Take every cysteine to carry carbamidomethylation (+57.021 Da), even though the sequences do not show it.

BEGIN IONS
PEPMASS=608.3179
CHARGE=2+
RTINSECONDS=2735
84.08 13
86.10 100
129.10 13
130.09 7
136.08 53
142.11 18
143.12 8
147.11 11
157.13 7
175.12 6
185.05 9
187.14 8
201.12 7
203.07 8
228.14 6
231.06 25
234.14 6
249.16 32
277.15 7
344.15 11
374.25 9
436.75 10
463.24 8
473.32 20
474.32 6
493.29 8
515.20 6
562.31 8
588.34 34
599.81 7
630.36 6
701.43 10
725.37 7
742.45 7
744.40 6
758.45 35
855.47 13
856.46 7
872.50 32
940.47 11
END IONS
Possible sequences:
- DDLNGLDVARK (99%)
Modifications: none
Molecular formula: C50H86N16O19
Theoretical neutral mass: 1214.6255 Da
Precursor error: -3.5 ppm
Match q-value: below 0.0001
Species: Saccharomyces cerevisiae
Measured neutral mass: 1214.621 Da
Fragment matches: {"immonium L/I": 86.10, "y7": 758.45, "y5": 588.34, "y8": 872.50, "b2": 231.06, "y4": 473.32, "y8-17": 855.47, "immonium K-17": 84.08, "y1-18": 129.10, "y1": 147.11, "b3": 344.15, "y8^2+": 436.75, "y6": 701.43, "y3": 374.25, "y9^2+": 493.29, "a2": 203.07, "y1-17": 130.09, "parent-17^2+": 599.81, "int LN": 228.14, "b5": 515.20}

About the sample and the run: Sample species: Saccharomyces cerevisiae. The sample: strain: S288c (ATCC 204508); material: tryptic digest of whole cells with spiked-in protein digests; spike-in mixture: sample 1. Proteolysis was carried out with trypsin. Acquisition details: instrument Q Exactive, fragmentation HCD.